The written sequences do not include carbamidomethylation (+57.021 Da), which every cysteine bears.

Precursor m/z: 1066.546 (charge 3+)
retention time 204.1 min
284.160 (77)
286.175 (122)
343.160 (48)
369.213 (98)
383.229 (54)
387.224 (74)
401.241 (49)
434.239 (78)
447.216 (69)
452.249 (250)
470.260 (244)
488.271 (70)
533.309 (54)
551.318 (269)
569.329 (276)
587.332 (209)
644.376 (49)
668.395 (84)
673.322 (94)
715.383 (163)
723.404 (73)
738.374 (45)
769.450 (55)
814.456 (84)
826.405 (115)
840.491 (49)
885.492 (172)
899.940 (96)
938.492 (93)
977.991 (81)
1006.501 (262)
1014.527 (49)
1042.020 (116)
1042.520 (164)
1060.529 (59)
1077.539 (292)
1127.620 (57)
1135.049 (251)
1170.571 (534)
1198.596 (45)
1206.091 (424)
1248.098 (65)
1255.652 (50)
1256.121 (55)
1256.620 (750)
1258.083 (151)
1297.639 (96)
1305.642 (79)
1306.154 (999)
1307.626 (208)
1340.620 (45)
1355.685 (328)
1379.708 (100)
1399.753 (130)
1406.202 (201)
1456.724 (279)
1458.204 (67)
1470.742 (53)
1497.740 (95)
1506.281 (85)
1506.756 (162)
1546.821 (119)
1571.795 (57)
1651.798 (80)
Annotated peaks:
  715.383 y6
  814.456 y7 +V
  885.492 y8 +A
  1014.527 y9 +E
  1127.620 y10 +L
  1651.798 y15
  826.405 y15²⁺
  899.940 y16²⁺ +F
  977.991 y17²⁺ +R
  1006.501 y18²⁺ +G
  1042.020 y19²⁺ +A
  1077.539 y20²⁺ +A
  1135.049 y21²⁺ +D
  1170.571 y22²⁺ +A
  1206.091 y23²⁺ +A
  1256.620 y24²⁺ +T
  1355.685 y26²⁺ +VV
  1406.202 y27²⁺ +T
  1456.724 y28²⁺ +T
  1506.281 y29²⁺ +V
  286.175 b3 +SVV
  387.224 b4 +T
  488.271 b5 +T
  587.332 b6 +V
  1399.753 b15
  1546.821 b16 +F
  1306.154 b26²⁺
  1248.098 y24-NH3²⁺
  1497.740 y29-NH3²⁺
  369.213 b4-H2O
  470.260 b5-H2O
  569.329 b6-H2O
  668.395 b7-H2O
  769.450 b8-H2O
  840.491 b9-H2O
  1297.639 b26-NH3²⁺
  1060.529 precursor-H2O³⁺
  401.241 int. VVTT
  1042.520 y19²⁺ isotope
Leading candidate: SVVTTVVTAADAAGRFPSQN[Ammonia-loss]DLEAVQGNIQR
ID confidence: uncertain, 55%
Other possibilities: SVVTTVVTAADAAGRFPSQ[Ammonia-loss]NDLEAVQGNIQR (outside chance, 15%)
The peaks do not settle the modification site.

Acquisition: Sample details: organism: Synechococcus; treatment: cyanophage infection. enzyme=trypsin. Instrument: Q Exactive, HCD.